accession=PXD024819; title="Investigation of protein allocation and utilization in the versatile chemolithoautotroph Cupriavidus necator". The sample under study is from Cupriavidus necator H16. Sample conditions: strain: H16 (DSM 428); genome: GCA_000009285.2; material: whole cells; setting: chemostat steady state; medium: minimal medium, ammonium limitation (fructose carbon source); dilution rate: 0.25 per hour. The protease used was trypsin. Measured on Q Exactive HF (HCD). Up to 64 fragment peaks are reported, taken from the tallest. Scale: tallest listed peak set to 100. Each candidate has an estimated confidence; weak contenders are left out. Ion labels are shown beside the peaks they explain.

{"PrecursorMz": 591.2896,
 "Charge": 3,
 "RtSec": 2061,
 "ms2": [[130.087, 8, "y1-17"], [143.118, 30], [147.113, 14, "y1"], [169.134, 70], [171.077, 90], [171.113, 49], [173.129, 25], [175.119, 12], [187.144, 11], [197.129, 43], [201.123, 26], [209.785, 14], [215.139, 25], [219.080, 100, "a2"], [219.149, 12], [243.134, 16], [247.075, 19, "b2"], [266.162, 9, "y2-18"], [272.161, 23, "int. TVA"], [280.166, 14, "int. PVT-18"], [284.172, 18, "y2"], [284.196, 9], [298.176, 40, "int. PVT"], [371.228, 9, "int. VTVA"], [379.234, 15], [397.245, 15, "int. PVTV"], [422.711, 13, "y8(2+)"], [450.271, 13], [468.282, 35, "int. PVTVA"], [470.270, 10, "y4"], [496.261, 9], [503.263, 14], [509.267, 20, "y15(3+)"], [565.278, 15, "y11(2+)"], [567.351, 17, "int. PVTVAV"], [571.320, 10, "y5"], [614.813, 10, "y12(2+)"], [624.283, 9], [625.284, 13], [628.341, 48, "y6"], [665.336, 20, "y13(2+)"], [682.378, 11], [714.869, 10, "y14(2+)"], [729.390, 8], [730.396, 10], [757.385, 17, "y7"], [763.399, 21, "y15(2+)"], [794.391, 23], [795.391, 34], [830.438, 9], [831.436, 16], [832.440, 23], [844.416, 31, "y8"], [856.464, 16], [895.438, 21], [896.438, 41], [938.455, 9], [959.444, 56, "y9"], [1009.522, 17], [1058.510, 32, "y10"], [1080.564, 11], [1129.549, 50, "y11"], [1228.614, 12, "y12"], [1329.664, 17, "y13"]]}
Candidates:
1) DMPVTVAVDSEGTSVHK: 0.99
Molecular formula: C74H122N20O28S
Monoisotopic mass: 1770.8458 Da
Protein match: Fumarate hydratase class I (fumA, Q0K8Q6)
Position in protein: 473-489